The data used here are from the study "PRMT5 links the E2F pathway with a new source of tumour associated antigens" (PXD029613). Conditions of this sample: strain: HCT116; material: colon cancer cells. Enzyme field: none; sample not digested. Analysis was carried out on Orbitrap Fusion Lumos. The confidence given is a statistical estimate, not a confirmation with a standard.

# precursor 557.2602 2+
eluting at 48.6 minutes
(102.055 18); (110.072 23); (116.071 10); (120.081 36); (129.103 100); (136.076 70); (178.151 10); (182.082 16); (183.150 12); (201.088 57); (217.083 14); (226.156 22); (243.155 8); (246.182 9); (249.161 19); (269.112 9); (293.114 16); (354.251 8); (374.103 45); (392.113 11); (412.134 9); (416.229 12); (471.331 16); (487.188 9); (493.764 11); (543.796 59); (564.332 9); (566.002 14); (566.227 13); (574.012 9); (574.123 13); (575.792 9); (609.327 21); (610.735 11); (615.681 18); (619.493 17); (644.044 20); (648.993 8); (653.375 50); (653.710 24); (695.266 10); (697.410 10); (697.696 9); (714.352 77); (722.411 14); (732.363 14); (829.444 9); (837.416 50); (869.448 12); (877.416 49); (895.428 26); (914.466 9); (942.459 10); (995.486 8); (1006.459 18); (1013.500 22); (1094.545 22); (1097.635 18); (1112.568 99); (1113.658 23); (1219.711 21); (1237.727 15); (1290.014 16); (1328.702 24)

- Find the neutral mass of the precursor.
  With 1.00728 as the proton mass, (m/z − 1.00728) × 2 = 1112.506 Da.

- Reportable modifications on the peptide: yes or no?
  Yes (oxidation on M3).

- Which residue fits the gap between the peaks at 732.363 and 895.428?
  Between the peaks lies a gap of 163.065, matching tyrosine (Y), for which the residue mass is 163.063.

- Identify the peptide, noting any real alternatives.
  EDM(ox)LKVYEA [very strong, 99%]

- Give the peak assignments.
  [(609.327, "y5"), (722.411, "y6"), (869.448, "y7"), (392.113, "b3"), (732.363, "b6"), (895.428, "b7"), (201.088, "y2-H2O"), (374.103, "b3-H2O"), (487.188, "b4-H2O"), (714.352, "b6-H2O"), (877.416, "b7-H2O"), (1006.459, "b8-H2O"), (102.055, "a1"), (217.083, "a2"), (136.076, "Imm-Y")]